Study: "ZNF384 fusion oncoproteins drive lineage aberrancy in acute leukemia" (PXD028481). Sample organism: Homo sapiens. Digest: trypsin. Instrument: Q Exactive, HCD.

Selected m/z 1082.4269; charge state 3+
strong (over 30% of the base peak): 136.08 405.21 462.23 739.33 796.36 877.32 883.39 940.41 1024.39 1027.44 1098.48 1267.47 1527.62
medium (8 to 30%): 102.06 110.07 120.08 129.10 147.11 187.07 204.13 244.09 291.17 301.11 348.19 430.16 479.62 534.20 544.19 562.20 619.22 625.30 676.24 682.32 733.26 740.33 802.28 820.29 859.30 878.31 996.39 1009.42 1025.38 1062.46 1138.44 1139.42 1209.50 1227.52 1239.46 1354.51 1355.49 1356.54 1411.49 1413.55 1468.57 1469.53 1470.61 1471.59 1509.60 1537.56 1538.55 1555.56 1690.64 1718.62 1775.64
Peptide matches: unidentified
Precursor neutral mass: 3244.259 Da